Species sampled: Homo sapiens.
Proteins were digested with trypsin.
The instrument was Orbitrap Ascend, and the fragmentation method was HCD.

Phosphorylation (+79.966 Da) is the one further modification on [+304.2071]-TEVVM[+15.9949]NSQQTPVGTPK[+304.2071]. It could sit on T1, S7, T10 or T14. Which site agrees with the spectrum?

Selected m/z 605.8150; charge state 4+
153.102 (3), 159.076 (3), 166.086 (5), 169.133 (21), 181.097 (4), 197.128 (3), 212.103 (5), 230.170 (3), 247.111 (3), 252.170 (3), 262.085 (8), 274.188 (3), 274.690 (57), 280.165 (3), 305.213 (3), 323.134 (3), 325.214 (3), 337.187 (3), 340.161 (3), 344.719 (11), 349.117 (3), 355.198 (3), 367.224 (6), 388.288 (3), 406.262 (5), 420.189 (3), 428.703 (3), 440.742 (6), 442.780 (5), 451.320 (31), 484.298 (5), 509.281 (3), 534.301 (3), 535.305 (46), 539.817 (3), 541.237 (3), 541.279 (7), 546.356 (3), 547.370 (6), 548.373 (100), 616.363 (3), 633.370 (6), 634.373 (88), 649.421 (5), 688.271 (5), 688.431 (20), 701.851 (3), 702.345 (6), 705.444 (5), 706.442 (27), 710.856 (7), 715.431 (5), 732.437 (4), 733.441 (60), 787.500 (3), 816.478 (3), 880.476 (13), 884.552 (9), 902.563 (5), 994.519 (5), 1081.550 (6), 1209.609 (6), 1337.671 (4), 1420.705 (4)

Modified at T10: [+304.2071]-TEVVM[+15.9949]NSQQT[+79.9663]PVGTPK[+304.2071]. A fit to b7 at 1081.550, b8 at 1209.609 and b9 at 1337.671 is obtained with T10 and not with S7. The ions y3 at 649.421, y4 at 706.442 and y6 at 902.563 fit T10 and not T14. b2 at 535.305, b3 at 634.373 and b4 at 733.441 can be matched with the modification on T10, but not with it on T1.

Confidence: firm
Identified fragments:
- 159.076: int(GT)
- 169.133: int(PV-28)
- 197.128: int(PV)
- 247.111: int(VM[+15.9949])
- 262.085: int(M[+15.9949]N)
- 274.690: y2^2+
- 305.213: cleaved tag
- 325.214: y3^2+
- 344.719: y4-18^2+
- 349.117: int(M[+15.9949]NS)
- 355.198: int(PVGT)
- 406.262: b1
- 442.780: y6-18^2+
- 451.320: y1
- 535.305: b2
- 548.373: y2
- 616.363: b3-18
- 634.373: b3
- 649.421: y3
- 688.431: y4-18
- 705.444: a4
- 706.442: y4
- 715.431: b4-18
- 733.441: b4
- 787.500: y5-18
- 816.478: b5-64
- 880.476: b5
- 884.552: y6-18
- 902.563: y6
- 994.519: b6
- 1081.550: b7
- 1209.609: b8
- 1337.671: b9
- 1420.705: b10-98